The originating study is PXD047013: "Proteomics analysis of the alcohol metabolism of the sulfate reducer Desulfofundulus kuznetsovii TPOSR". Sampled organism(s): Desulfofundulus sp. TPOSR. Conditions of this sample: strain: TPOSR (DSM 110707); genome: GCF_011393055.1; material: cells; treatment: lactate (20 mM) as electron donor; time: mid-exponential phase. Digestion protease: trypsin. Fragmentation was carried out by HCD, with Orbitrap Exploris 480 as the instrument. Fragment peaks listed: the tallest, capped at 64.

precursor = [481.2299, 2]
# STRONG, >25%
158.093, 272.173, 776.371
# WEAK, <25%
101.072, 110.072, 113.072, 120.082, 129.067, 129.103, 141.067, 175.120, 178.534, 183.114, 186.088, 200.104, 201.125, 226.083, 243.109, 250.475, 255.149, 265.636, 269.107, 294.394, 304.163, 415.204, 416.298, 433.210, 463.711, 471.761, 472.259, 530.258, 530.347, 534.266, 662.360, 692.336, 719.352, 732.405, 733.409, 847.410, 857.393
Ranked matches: {"NAGGQFDPR": 0.99}
PTMs: none
Formula: C40H60N14O14
Theoretical neutral mass: 960.4413 Da
Error: +4.1 ppm
Bonds covered: 6 of 8
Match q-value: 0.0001
From protein: HDIG domain-containing protein (SAMN02745219_00016, A0A1M6A5H9)
Precursor neutral mass: 960.445 Da
Stretches of unproven order: G4-Q5, F6-D7
Annotation: 101.072 = Imm-Q, 120.082 = Imm-F, 129.067 = int(AG), 158.093 = a2, 175.120 = y1, 186.088 = b2, 226.083 = b3-NH3, 243.109 = b3, 255.149 = y2-NH3, 272.173 = y2, 415.204 = y8-H2O 2+, 534.266 = y4, 719.352 = y6, 776.371 = y7, 847.410 = y8